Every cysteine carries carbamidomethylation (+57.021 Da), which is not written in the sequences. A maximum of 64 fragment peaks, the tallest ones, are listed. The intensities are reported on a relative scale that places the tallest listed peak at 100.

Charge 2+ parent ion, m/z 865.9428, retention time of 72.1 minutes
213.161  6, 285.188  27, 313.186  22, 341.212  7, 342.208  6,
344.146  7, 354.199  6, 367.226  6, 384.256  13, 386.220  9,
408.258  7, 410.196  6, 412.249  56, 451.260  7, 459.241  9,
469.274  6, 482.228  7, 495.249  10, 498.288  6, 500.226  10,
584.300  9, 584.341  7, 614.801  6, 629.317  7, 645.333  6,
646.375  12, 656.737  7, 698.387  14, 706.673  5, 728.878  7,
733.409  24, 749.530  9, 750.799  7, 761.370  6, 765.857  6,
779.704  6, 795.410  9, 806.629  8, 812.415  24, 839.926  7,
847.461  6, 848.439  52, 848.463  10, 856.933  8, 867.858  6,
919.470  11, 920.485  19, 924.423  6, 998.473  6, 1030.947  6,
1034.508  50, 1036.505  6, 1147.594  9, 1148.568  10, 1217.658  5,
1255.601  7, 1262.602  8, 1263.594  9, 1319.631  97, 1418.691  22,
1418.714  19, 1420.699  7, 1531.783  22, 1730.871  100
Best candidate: AAGLVGDLDADSGLTLSR [0.99]
Modified residues: none; Calculated mass: 1729.8846 Da; Precursor error: -7.9 ppm; Bonds covered: 11 of 17; Stretches of unproven order: A1-G3, G13-L14, T15-R18
Identified fragments: {"285.19": "a4", "313.19": "b4", "344.15": "int. DLD", "384.26": "a5", "412.25": "b5", "451.26": "b6-H2O", "469.27": "b6", "584.30": "b7", "646.38": "y6", "733.41": "y7", "812.42": "b9", "848.44": "y8", "856.93": "p-H2O^2", "919.47": "y9", "998.47": "b11", "1034.51": "y10", "1147.59": "y11", "1255.60": "b14", "1262.60": "y12", "1319.63": "y13", "1418.71": "y14", "1531.78": "y15", "1730.87": "p"}

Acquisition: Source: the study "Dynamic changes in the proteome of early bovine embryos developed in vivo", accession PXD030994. The sample is from Bos taurus. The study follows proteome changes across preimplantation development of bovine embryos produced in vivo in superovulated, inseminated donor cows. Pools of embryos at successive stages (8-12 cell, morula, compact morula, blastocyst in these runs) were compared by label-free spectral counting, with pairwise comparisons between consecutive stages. Recorded for this sample: strain: Holstein (donor dams); material: pooled embryos; setting: developed in vivo; time: blastocyst. Proteolytic enzyme: trypsin. Instrument of acquisition: timsTOF Pro.